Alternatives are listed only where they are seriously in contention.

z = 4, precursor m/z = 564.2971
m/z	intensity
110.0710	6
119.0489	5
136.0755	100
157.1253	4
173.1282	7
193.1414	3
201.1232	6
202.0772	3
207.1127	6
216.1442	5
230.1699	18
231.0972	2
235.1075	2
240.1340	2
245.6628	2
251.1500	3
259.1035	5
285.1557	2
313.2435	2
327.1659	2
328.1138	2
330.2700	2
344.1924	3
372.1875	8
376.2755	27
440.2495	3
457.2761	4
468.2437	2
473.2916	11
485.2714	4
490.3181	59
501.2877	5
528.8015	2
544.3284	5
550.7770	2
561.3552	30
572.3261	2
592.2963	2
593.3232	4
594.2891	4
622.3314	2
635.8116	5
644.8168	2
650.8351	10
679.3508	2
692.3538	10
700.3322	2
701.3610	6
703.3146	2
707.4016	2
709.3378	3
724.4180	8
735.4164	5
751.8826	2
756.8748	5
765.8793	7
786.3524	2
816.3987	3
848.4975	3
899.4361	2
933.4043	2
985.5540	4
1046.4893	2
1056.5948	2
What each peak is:
110.0710	H immonium
136.0755	Y immonium
173.1282	a2
201.1232	b2
207.1127	internal YA-CO
230.1699	whole tag
231.0972	internal TE
235.1075	internal YA
240.1340	b3-H2O
245.6628	y2(2+)
251.1500	internal LH
259.1035	internal SGN
285.1557	internal GNI
344.1924	a4
372.1875	b4
376.2755	y1
457.2761	a5
468.2437	b5-NH3
473.2916	y2-NH3
485.2714	b5
490.3181	y2
528.8015	b10(2+)
544.3284	y3-NH3
561.3552	y3
593.3232	b11(2+)
650.8351	b12(2+)
692.3538	b13-H2O(2+)
701.3610	b13(2+)
724.4180	y4
735.4164	b7
756.8748	b14-H2O(2+)
765.8793	b14(2+)
848.4975	b8
985.5540	b9
1056.5948	b10
Proposed peptide: LSGNILHLHAEDTEYANK[+229.1629], 0.99
PTMs: a TMT 6/10/11-plex tag on K18; Monoisotopic mass: 2253.1593 Da; Error: +0.0 ppm; Share of listed intensity explained: 82%; Backbone bonds with an ion: 14 of 17; Precursor neutral mass: 2253.159 Da; Order taken from the database: L1-S2, G3-N4, L6-H7

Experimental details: The sample derives from Chryseobacterium sp. P567. Experimental condition: strain: WX1; material: cells; time: 24 h; medium: doxycycline degradation medium. Cleaved with trypsin. Fragmentation: HCD; instrument: Orbitrap Exploris 480.